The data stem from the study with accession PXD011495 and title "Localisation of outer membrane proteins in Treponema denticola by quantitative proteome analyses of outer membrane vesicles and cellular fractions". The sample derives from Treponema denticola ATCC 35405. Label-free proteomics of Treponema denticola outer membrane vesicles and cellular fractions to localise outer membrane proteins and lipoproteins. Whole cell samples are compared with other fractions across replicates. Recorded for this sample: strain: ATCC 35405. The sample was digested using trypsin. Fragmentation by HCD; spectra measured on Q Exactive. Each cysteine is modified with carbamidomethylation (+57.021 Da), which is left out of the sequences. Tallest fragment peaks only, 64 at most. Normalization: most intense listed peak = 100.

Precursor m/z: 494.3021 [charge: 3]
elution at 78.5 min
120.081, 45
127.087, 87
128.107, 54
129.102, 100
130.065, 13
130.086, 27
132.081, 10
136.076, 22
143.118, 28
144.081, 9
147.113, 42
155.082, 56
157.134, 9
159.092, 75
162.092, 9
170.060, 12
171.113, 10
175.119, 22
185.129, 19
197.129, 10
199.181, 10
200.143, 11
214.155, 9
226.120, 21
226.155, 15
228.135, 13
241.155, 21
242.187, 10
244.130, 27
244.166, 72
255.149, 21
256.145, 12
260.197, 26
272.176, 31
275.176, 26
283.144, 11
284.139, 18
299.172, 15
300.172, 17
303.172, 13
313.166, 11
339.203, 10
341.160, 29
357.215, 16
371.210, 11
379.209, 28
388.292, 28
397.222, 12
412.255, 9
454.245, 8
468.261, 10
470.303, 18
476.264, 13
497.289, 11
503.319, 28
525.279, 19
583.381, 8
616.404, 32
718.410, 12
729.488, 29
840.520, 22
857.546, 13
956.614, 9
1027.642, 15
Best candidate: GPWLAVQLLDKLK [very strong, 99%]
Calculated mass: 1479.8813 Da; Precursor error: +2.1 ppm; Share of listed intensity explained: 51%; Measured neutral mass: 1479.884 Da
Fragment matches:
127.087: a2
129.102: y1-H2O
130.086: y1-NH3
147.113: y1
155.082: b2
159.092: imm W
242.187: y2-H2O
260.197: y2
299.172: internal-AVQ
313.166: a3
341.160: b3
357.215: internal-LDK
371.210: internal-WLA
388.292: y3
397.222: internal-PWL
412.255: internal-LAVQ
454.245: b4
468.261: internal-PWLA
497.289: a5
503.319: y4
525.279: b5
616.404: y5
729.488: y6
840.520: y7-NH3
857.546: y7
956.614: y8
1027.642: y9